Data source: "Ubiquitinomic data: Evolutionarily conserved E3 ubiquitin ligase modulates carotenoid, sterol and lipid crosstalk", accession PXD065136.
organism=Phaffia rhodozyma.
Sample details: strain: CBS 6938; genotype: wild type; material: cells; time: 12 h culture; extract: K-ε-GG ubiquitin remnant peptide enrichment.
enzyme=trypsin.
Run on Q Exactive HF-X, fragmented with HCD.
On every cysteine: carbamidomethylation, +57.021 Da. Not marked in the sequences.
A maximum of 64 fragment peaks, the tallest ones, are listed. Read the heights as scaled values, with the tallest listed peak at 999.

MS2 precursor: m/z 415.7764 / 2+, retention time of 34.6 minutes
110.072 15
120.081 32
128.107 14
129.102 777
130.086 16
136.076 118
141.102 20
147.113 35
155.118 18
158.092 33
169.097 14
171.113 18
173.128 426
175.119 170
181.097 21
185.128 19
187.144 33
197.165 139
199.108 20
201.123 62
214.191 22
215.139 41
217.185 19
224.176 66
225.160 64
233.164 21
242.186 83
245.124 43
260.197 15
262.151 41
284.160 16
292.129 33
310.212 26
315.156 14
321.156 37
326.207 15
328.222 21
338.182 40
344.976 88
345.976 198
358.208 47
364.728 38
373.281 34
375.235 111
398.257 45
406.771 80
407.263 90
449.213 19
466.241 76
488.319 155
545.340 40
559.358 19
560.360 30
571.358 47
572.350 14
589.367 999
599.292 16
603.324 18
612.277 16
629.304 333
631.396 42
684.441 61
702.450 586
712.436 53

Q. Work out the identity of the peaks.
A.
- 175.12: y1
- 262.15: y2
- 375.24: y3
- 488.32: y4
- 589.37: y5
- 702.45: y6
- 242.19: b2
- 158.09: y1-NH3
- 245.12: y2-NH3
- 358.21: y3-NH3
- 571.36: y5-H2O
- 684.44: y6-H2O
- 224.18: b2-H2O
- 225.16: b2-NH3
- 326.21: b3-NH3
- 214.19: a2
- 406.77: p-H2O²⁺
- 407.26: p-NH3²⁺
- 173.13: int. LS-CO
- 187.14: int. LT-CO
- 201.12: int. LS
- 215.14: int. LT
- 310.21: int. LTI-H2O
- 328.22: int. LTI

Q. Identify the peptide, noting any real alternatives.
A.
1) KLTILSR	99%

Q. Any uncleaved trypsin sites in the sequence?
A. 1: after K1.

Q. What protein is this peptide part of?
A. Homoserine dehydrogenase (A0A0F7SU47), residues 230 to 236.